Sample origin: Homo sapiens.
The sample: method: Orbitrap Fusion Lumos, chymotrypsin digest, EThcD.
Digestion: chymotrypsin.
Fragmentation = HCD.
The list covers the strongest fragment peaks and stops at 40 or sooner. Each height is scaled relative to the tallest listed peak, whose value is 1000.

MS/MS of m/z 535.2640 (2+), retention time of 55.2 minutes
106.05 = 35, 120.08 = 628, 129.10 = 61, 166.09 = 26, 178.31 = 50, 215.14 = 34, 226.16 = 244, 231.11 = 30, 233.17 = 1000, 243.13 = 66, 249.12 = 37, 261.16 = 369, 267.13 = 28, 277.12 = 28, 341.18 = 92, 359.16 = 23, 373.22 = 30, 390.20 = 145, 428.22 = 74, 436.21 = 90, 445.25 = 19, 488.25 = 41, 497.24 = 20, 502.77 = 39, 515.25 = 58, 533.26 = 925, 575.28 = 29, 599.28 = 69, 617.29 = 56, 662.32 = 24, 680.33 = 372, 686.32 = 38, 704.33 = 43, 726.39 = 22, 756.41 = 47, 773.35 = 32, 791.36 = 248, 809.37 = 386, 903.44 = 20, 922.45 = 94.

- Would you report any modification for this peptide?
  No modification to report.

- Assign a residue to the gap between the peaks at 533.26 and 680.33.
  The gap comes to 147.07. The residue that fits is phenylalanine (F), residue mass 147.07.

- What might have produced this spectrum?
  - FLEFPKDSS: 0.99

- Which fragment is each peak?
  106.05: y1, 436.21: y4, 533.26: y5, 267.13: y5(2+), 680.33: y6, 809.37: y7, 922.45: y8, 261.16: b2, 390.20: b3, 515.25: y5-H2O, 662.32: y6-H2O, 791.36: y7-H2O, 233.17: a2, 215.14: int. LE-CO, 226.16: int. PK, 243.13: int. LE, 249.12: int. EF-CO, 277.12: int. EF, 341.18: int. PKD, 373.22: int. FPK, 428.22: int. PKDS, 488.25: int. FPKD, 120.08: imm(F)

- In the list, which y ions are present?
  y1, y4, y5, y6, y7 and y8.